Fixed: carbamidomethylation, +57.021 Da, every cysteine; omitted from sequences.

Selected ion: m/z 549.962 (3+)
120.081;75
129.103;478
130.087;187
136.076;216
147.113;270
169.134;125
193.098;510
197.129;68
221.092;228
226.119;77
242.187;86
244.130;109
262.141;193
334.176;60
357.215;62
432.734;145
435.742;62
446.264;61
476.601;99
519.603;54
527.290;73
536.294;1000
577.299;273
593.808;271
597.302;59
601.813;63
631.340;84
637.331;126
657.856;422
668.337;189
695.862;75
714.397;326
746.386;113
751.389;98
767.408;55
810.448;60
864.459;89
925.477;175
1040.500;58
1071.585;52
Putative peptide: GYLKDPARTAEALDK
How sure: secure, 99%
Other contenders: none in contention
Mods: none | Chemical formula: C72H118N20O24 | Intensity explained: 77% | Backbone bonds with an ion: 8 of 14 | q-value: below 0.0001 | Species: Mus musculus | Neutral mass: 1646.864 Da | Stretches of unproven order: G1-Y2, P6-E11
Fragment ions: y1-H2O+ = 129.103, y1-NH3+ = 130.087, imm. Y = 136.076, y1+ = 147.113, a2+ = 193.098, b2+ = 221.092, int LK = 242.187, y2-H2O+ = 244.130, y2+ = 262.141, b3+ = 334.176, y3-H2O+ = 357.215, y4+ = 446.264, y13+++ = 476.601, y10-H2O++ = 527.290, y10++ = 536.294, b5+ = 577.299, y11++ = 593.808, b11++ = 601.813, b12++ = 637.331, y12++ = 657.856, y13++ = 714.397, b14++ = 751.389, y10+ = 1071.585

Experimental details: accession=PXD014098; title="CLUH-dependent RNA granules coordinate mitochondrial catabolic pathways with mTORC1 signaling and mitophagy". The sample derives from Mus musculus. Experimental condition: material: primary hepatocytes; genotype: liver-specific Cluh knockout. Proteolysis was carried out with trypsin. Note that the data were acquired on Q Exactive with HCD fragmentation.